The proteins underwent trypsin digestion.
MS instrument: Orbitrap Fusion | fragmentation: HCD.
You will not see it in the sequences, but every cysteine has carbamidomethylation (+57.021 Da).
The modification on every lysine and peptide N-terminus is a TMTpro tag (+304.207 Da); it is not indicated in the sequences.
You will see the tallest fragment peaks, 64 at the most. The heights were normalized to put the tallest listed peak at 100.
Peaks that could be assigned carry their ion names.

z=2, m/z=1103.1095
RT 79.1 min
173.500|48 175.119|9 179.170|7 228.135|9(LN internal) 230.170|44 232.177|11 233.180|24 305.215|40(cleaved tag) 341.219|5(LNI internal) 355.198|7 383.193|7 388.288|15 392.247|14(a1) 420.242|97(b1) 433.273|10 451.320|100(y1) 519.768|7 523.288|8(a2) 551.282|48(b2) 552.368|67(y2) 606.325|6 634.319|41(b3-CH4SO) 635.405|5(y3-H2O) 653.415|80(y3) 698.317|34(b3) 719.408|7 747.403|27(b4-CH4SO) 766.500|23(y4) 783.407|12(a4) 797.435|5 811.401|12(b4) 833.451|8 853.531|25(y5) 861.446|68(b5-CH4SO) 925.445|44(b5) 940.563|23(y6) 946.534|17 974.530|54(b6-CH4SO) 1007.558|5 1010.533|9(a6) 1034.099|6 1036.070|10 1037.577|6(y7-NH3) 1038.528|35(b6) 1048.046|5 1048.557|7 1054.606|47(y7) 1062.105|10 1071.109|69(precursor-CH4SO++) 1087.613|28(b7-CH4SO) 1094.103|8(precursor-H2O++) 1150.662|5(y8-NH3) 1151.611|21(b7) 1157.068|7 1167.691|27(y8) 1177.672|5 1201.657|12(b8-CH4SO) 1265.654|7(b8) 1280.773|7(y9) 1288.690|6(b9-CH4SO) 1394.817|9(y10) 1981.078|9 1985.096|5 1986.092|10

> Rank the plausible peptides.
DMM(+15.99)LNIINSSITTK (confidence 98%)

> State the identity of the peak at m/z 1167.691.
That's y8 at m/z 1167.691, in other words the last 8 residues (INSSITTK), charge 1+.

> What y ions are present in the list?
y1, y2, y3, y4, y5, y6, y7, y8, y9 and y10.

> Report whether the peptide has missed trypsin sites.
There are none.